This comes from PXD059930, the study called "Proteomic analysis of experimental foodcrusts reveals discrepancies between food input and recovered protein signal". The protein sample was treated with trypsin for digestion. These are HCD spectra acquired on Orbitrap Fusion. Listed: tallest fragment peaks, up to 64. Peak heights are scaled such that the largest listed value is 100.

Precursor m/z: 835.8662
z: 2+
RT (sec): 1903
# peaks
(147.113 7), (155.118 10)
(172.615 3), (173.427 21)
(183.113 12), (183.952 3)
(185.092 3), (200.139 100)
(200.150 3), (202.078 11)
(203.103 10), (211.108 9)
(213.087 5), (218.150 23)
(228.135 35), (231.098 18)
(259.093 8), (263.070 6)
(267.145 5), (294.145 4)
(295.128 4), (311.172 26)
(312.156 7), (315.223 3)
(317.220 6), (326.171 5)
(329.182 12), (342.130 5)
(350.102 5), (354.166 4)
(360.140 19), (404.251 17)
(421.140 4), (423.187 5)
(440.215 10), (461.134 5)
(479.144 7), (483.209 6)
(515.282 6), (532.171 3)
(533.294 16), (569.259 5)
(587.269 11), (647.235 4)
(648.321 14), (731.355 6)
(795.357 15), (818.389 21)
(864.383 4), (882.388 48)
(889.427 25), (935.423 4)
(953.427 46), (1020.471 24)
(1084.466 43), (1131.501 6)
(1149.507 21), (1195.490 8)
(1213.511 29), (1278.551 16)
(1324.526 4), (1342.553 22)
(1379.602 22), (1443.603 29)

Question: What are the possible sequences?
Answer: NLTEEMASM[Oxidation]DESVAK - 0.99

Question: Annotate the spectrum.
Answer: 147.113 is y1, 218.150 is y2, 317.220 is y3, 404.251 is y4, 533.294 is y5, 648.321 is y6, 795.357 is y7, 882.388 is y8, 953.427 is y9, 1084.466 is y10, 1213.511 is y11, 1342.553 is y12, 1443.603 is y13, 228.135 is b2, 329.182 is b3, 587.269 is b5, 515.282 is y5-H2O, 731.355 is y7-CH4SO, 818.389 is y8-CH4SO, 864.383 is y8-H2O, 889.427 is y9-CH4SO, 935.423 is y9-H2O, 1020.471 is y10-CH4SO, 1149.507 is y11-CH4SO, 1195.490 is y11-H2O, 1278.551 is y12-CH4SO, 1379.602 is y13-CH4SO, 211.108 is b2-NH3, 311.172 is b3-H2O, 312.156 is b3-NH3, 440.215 is b4-H2O, 569.259 is b5-H2O, 200.139 is a2, 203.103 is int TE-CO, 213.087 is int TE-H2O, 231.098 is int TE, 259.093 is int EE, 263.070 is int M[Oxidation]D, 342.130 is int TEE-H2O, 350.102 is int SM[Oxidation]D, 360.140 is int TEE, 421.140 is int ASM[Oxidation]D, 479.144 is int SM[Oxidation]DE

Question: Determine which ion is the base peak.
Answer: What appears at m/z 200.139 is a2, namely the first 2 residues (NL), charge 1+, minus CO.

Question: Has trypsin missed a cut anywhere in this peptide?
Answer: Missed cleavages: none.

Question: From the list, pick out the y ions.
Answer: y1, y2, y3, y4, y5, y6, y7, y8, y9, y10, y11, y12 and y13.

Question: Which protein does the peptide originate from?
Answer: Myosin heavy chain, fast skeletal muscle-like (LOC106593196, A0ABM3E517, Salmo salar), residues 981 to 995; number of other genes with the same peptide: 29.